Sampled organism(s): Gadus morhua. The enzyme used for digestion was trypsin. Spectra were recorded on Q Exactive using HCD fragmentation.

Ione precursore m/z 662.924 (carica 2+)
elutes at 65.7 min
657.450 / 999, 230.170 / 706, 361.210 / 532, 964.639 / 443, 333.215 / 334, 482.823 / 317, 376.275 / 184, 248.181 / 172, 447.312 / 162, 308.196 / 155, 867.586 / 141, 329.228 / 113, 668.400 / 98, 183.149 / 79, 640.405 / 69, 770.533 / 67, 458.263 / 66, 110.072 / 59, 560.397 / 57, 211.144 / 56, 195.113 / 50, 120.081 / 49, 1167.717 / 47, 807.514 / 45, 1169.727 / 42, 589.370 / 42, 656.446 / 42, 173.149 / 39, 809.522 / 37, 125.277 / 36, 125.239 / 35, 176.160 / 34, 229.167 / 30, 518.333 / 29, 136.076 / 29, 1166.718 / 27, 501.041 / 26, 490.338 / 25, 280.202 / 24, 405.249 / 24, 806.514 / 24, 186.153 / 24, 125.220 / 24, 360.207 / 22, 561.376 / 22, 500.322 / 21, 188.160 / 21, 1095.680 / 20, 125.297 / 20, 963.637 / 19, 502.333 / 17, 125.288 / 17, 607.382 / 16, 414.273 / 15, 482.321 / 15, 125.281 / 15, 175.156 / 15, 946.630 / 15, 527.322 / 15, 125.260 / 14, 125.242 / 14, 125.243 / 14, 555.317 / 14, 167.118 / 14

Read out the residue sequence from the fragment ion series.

With m/z 662.924 and charge 2+, the precursor has a neutral mass of 1323.833 Da.

With water plus a proton (19.018) as the starting point, the y ladder from the C-terminus reads:
y1 376.275: +357.257 = K(+229.16)
y2 447.312: +71.037 = A
y3 560.397: +113.085 = L/I
y4 657.450: +97.053 = P
y5 770.533: +113.083 = L/I
y6 867.586: +97.053 = P
y7 964.639: +97.053 = P
Last y -> MH+ (whole peptide): 360.20 = M with the terminal +229.16

b series | from N-terminus | start H+ (1.007):
b1 361.210: +360.203 = M with the terminal +229.16
b2 458.263: +97.053 = P
b3 555.317: +97.054 = P
b4 668.400: +113.083 = L/I

So the match is [+229.1629]-MPPIPLAK[+229.1629], and its mass works out to 1323.835 Da. Caveat: nothing in these steps tells L from I.

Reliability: confident
Fragment assignments:
y1+: 376.275
y2+: 447.312
y3+: 560.397
y4+: 657.450
y4++: 329.228
y5+: 770.533
y6+: 867.586
y7+: 964.639
y7++: 482.823
b1+: 361.210
b2+: 458.263
b3+: 555.317
b4+: 668.400
a1+: 333.215
a3+: 527.322
a4+: 640.405
internal PP-CO: 167.118
internal PI-CO: 183.149
internal PP: 195.113
internal PI: 211.144
internal PPI: 308.196
internal PPIP: 405.249
internal PPIPL: 518.333
internal PPIPLA: 589.370
tag ion: 230.170